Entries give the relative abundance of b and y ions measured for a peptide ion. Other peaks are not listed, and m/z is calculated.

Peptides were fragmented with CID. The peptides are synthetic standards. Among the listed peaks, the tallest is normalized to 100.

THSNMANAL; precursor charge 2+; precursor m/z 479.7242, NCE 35
132.102:1 y1
203.139:10 y2
239.114:1 b2
286.118:1 b5²⁺
317.182:6 y3
321.637:1 b6²⁺
326.146:1 b3
378.658:10 b7²⁺
388.219:5 y4
414.177:100 b8²⁺
429.200:1 y8²⁺
440.189:2 b4
519.260:1 y5
571.229:11 b5
633.302:1 y6
642.266:14 b6
720.334:1 y7
756.309:23 b7
827.346:28 b8
857.393:1 y8

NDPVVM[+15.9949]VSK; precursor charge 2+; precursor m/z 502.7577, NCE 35
147.113:1 y1
230.077:28 b2
234.145:1 y2
327.130:2 b3
333.213:1 y3
339.696:1 y6²⁺
388.223:69 y7²⁺
426.198:2 b4
445.736:4 y8²⁺
480.249:6 y4
525.267:3 b5
579.317:7 y5
672.302:1 b6
678.385:3 y6
771.371:2 b7
775.438:100 y7
858.403:1 b8
890.465:1 y8

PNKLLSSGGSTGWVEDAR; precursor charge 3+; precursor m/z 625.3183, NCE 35
175.119:1 y1
181.095:1 y3²⁺
212.103:2 b2
227.145:4 b4²⁺
246.156:27 y2
295.151:2 y5²⁺
327.203:2 b6²⁺
340.198:8 b3
361.183:6 y3
388.190:5 y6²⁺
399.229:2 b8²⁺
416.701:2 y7²⁺
427.740:2 b9²⁺
453.282:9 b4
467.225:5 y8²⁺
471.256:4 b10²⁺
490.226:35 y4
510.741:6 y9²⁺
521.780:9 b11²⁺
550.291:10 b12²⁺
566.366:19 b5
567.762:12 y11²⁺
589.294:68 y5
643.330:9 b13²⁺
653.398:7 b6
654.794:11 y13²⁺
692.865:10 b14²⁺
711.336:8 y14²⁺
740.430:4 b7
757.386:4 b15²⁺
767.878:13 y15²⁺
775.373:29 y6
797.452:11 b8
814.899:100 b16²⁺
831.926:27 y16²⁺
832.395:64 y7
850.418:4 b17²⁺
854.473:8 b9
888.947:9 y17²⁺
933.442:9 y8
941.505:6 b10
1020.474:4 y9
1042.553:2 b11
1077.496:1 y10
1099.574:4 b12
1134.517:2 y11
1221.549:1 y12
1285.654:1 b13
1308.582:1 y13
1421.666:1 y14